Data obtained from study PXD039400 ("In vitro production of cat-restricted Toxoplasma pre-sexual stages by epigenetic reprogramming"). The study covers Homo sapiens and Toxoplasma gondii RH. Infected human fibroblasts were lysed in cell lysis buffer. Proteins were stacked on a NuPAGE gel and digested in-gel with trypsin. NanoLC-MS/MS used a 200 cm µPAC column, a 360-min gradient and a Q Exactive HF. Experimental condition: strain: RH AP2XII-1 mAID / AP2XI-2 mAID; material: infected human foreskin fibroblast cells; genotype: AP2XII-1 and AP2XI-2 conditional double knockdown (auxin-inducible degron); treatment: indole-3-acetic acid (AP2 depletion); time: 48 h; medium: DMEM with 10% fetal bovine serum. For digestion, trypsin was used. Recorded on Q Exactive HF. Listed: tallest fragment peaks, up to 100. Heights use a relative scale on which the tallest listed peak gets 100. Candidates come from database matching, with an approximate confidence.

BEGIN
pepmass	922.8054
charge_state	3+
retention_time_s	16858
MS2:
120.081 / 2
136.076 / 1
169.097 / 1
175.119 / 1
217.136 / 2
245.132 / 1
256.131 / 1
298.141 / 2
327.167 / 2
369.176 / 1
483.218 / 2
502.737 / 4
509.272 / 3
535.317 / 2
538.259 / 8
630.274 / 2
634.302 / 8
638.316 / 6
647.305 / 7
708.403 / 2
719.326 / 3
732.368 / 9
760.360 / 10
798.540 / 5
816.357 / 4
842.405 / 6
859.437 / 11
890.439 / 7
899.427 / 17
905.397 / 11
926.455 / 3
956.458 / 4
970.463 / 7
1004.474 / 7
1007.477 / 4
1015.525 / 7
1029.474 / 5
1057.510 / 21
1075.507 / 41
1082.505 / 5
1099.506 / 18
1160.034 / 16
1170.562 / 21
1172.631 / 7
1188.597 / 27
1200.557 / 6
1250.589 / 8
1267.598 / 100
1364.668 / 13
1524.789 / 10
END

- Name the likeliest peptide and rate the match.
  1. MITGTSQADVALLVVPAEAGGFEGAFSK | secure, 99%

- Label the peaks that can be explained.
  {"imm F": 120.081, "int. PA": 169.097, "a2": 217.136, "b2": 245.132, "int. PAE": 298.141, "int. PAEA": 369.176, "int. PAEAGG": 483.218, "y5": 509.272, "y13++": 634.302, "y6": 638.316, "y8": 842.405, "y9": 899.427, "b9": 905.397, "y10": 970.463, "b10": 1004.474, "y21-H2O++": 1015.525, "b11": 1075.507, "y11": 1099.506, "b12": 1188.597, "y13": 1267.598}

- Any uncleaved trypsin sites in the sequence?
  None were missed.

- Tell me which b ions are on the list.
  b2, b9, b10, b11 and b12.

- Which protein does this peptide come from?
  Elongation factor 1-alpha (BN1205_013060, A0A0F7US18, Toxoplasma gondii), residues 102 to 129.